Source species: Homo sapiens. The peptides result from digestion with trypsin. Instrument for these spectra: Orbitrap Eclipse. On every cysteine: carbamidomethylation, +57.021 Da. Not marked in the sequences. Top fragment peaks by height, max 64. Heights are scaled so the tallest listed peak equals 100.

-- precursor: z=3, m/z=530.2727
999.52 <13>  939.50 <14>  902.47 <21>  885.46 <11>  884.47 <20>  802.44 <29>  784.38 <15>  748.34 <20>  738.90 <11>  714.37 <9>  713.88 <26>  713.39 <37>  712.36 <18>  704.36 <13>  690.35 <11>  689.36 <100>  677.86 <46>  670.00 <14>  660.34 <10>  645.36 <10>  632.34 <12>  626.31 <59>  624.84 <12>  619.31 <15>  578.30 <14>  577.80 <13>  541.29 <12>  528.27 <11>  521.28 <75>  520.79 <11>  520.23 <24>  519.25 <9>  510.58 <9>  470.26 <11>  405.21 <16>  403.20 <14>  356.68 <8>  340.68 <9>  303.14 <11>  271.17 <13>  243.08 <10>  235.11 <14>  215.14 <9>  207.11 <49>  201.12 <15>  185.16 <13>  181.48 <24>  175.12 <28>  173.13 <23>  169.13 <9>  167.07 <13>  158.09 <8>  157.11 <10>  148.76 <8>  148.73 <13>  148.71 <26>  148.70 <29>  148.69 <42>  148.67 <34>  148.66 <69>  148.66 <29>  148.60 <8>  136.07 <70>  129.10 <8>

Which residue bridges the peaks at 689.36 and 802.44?
The difference is 113.08, which corresponds to leucine or isoleucine (L/I), residue mass 113.08.

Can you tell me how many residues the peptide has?
Number of residues: 14.

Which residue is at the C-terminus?
Arginine (R)

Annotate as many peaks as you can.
[(175.12, "y1 +R"), (519.25, "y4 +EQS"), (632.34, "y5 +I"), (689.36, "y6 +G"), (802.44, "y7 +L"), (939.50, "y8 +H"), (470.26, "y8++"), (520.79, "y9++ +T"), (577.80, "y10++ +N"), (677.86, "y12++ +SI"), (713.39, "y13++ +A"), (235.11, "b2 +YA"), (157.11, "y1-H2O"), (158.09, "y1-NH3"), (704.36, "y13-H2O++"), (207.11, "a2"), (136.07, "imm(Y)"), (578.30, "y10++ isotope")]

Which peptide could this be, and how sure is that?
YASINTHLGIEQSR (secure)
Apparently also in the isolation window: RLEEWLGR [z=2] - b4 528.27, y5 660.34, b7 884.47, y7 902.47